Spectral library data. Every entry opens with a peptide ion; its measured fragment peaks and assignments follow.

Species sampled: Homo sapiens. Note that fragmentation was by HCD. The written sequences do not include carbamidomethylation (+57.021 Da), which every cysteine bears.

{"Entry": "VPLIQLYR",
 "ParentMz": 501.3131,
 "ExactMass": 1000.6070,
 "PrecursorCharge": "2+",
 "Mz": [111.044,120.081,129.102,133.086,136.075,143.118,147.112,155.070,158.092,169.133,171.113,173.128,175.119,177.111,183.149,185.055,186.124,197.128,199.180,201.124,211.144,214.118,217.136,226.082,242.149,244.092,248.160,262.117,271.176,288.202,299.060,310.212,324.226,327.203,338.181,355.233,395.303,399.235,451.265,451.777,460.240,468.812,484.281,512.319,561.320,562.300,566.809,579.324,631.390,659.385,663.383,666.865,692.407,702.387,745.435,773.428,775.469,805.491,857.449,874.476,885.447,890.497,902.459,904.490],
 "I": [5,29,9,19,8,3,3,3,5,27,3,5,34,5,47,2,6,24,6,9,43,8,5,8,5,8,3,9,15,7,3,9,11,3,9,2,3,7,17,89,11,5,22,42,5,2,5,67,10,32,3,9,100,6,6,46,5,81,5,53,6,5,76,7],
 "ion": ["","","","","Imm-Y","","","","y1-17","a2","","","y1","","int PL-28","","","b2","","","int PL","","","","int IQ","","","","","","","b3","int PLI","","y2","int LIQ","","","y3","y7(2+)","","","","","","y4-17","","y4","","","","","y5","","","","","y6","","","","","",""]}
Match probability: 90%

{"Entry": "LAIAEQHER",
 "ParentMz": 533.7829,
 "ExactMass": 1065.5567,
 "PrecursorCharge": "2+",
 "Mz": [110.071,129.102,136.075,149.044,157.133,166.061,167.055,173.091,175.118,185.128,185.144,201.086,221.083,222.084,225.042,226.154,227.021,239.094,244.165,251.149,253.190,256.164,276.136,276.630,281.051,284.160,286.149,295.103,298.212,299.061,304.159,314.170,340.657,349.663,369.248,385.180,395.166,424.191,432.718,433.212,441.219,441.661,441.723,441.781,459.726,477.242,530.323,551.265,552.253,569.276,579.281,595.241,663.281,680.307,681.301,698.318,708.325,709.318,751.351,752.331,769.355,867.418,882.439,953.472],
 "I": [5,12,4,6,39,2,3,3,18,43,1,6,13,1,10,2,3,18,3,5,8,4,3,2,2,1,1,2,11,7,12,3,12,3,1,29,1,3,3,2,16,1,29,1,1,10,1,6,6,29,1,2,1,6,4,48,1,2,2,7,100,1,30,9],
 "ion": ["Imm-H","","","","a2","","","int AE-28","y1","b2","","int AE","","","","","","","","","","int AIA","y4-18(2+)","y4-17(2+)","","","y2-18","","b3","","y2","int IAE","y5-18(2+)","y5(2+)","b4","y6(2+)","int EQH","y3-17","y7-18(2+)","y7-17(2+)","y3","","y7(2+)","","","y8(2+)","","y4-18","y4-17","y4","","","","y5-18","","y5","","","y6-18","y6-17","y6","","y7","y8"]}
Match probability: 99%

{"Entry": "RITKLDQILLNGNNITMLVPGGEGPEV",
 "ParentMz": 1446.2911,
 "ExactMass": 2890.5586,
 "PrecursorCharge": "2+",
 "Mz": [341.146,344.182,398.167,401.203,587.267,624.263,642.273,644.289,723.332,727.447,741.341,840.411,855.505,953.493,968.591,970.046,1026.588,1067.614,1076.121,1081.675,1185.580,1194.759,1246.192,1308.805,1387.753,1437.290,1437.782,1479.867,1706.994,1808.046,1939.086,2052.169,2123.242,2134.214,2151.237],
 "I": [4,2,2,3,2,5,1,1,5,9,100,12,1,2,3,1,3,1,5,4,1,5,2,3,1,2,6,1,3,1,2,5,5,3,34],
 "ion": ["int PGGE","y3","int PGGEG","y4","y6","","","y7","y8-18","b6","y8","y9","b7","y10","b8","b17(2+)","b18(2+)","b19-17(2+)","b19(2+)","b9","y12","b10","b23(2+)","b11","b26(2+)","prec-18(2+)","prec-17(2+)","b13","b15","b16","b17","b18","a19","b19-17","b19"]}
Match probability: 99%